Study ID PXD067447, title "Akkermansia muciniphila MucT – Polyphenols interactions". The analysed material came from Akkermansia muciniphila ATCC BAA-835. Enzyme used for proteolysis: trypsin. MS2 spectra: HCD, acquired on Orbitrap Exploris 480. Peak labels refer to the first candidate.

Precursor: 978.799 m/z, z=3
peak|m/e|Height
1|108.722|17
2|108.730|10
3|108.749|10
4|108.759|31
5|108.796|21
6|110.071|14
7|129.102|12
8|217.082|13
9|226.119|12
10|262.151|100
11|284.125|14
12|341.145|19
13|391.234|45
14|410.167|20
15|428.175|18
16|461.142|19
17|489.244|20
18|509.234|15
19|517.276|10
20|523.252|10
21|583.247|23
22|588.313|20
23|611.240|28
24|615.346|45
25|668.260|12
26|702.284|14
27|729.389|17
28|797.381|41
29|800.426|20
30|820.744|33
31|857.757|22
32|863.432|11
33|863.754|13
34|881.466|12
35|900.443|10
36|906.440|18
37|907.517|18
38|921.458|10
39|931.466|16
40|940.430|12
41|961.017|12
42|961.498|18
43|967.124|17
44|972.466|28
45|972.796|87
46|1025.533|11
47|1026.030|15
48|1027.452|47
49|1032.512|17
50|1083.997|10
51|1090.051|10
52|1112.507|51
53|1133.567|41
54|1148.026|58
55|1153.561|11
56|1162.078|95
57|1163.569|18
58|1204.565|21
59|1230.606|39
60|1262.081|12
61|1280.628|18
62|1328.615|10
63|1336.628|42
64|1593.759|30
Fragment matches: y(5) (615.346), y(6) (729.389), y(7) (800.426), y(8) (931.466), y(9) (1032.512), y(10) (1133.567), y(11) (1280.628), y(14) (1593.759), y(14)²⁺ (797.381), y(17)²⁺ (940.430), y(18)²⁺ (1027.452), y(19)²⁺ (1083.997), y(20)²⁺ (1112.507), y(21)²⁺ (1148.026), y(22)²⁺ (1204.565), y(23)²⁺ (1262.081), b(10) (881.466), y(1)-H2O (129.102), b(3)-H2O (226.119), b(6)-H2O (509.234), precursor-H2O³⁺ (972.796), PAD internal (284.125), NPE internal (341.145), C[Propionamide]NGD internal (461.142)
Possible sequences:
1) VSGPADIAGIC[Propionamide]NGDPTDFTTMANPENKK (highly likely, 90%)
PTMs: propionamide on C11; Elemental formula: C123H196N34O45S2; Monoisotopic mass: 2933.3535 Da; Intensity explained: 42%; Bonds covered: 15 of 27; Measured neutral mass: 2933.375 Da; Order not shown by the fragments: V1-A5, N12-D14, P15-D17, P24-K28